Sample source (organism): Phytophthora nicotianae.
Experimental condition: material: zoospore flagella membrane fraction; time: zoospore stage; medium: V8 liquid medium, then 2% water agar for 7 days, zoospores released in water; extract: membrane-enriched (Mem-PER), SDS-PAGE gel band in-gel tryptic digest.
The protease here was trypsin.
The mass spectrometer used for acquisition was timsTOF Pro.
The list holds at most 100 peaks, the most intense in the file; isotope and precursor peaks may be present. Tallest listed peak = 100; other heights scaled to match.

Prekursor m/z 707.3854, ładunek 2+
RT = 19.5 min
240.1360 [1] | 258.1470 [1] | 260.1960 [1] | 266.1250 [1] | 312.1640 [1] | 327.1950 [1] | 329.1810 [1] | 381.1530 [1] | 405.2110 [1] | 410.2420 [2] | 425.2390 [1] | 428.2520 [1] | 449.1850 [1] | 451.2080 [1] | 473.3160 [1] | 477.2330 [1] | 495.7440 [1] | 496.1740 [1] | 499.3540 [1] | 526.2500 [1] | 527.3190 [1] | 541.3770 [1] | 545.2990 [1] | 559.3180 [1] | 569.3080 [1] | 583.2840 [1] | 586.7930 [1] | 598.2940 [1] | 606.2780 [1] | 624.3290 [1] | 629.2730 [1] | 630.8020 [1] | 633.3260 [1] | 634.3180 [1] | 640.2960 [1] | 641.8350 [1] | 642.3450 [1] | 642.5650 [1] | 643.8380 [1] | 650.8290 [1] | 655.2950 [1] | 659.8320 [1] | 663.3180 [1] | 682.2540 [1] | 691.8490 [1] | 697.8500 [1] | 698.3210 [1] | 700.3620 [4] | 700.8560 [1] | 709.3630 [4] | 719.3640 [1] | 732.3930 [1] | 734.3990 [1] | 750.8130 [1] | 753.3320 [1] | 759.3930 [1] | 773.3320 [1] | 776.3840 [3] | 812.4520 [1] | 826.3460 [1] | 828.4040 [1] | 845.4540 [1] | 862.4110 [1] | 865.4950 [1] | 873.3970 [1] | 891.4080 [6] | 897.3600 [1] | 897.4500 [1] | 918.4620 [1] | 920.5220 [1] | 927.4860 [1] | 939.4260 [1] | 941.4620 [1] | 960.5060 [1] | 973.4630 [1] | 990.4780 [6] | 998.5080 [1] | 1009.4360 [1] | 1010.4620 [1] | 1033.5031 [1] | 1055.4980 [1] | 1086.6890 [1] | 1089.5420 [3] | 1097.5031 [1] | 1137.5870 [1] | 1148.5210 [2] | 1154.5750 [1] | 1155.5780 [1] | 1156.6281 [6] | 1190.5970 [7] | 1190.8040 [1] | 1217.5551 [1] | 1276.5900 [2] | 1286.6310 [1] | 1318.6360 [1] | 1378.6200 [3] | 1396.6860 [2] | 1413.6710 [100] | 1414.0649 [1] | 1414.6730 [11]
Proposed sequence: KEPVDLSGDGGVLK
Probability correct: 60%
Not ruled out: another sequence or form - 40%
Observed mass: 1412.756 Da
Ions assigned: 1156.6281 (y12+), 960.5060 (y10+), 732.3930 (y8+), 473.3160 (y5+), 941.4620 (b9+), 1055.4980 (b11+), 405.2110 (b8-NH3++), 1154.5750 (b12+), 1155.5780 (b12+ M+1), 240.1360 (b2-H2O+), 260.1960 (y2+), 634.3180 (b13++), 258.1470 (b2+)
Likely also present: HQDDWVLDTER/2 at m/z 707.33, with 266.1250 (b2+), 381.1530 (b3+), 682.2540 (b5+), 918.4620 (y7+), 1009.4360 (b8+), 1148.5210 (y9+)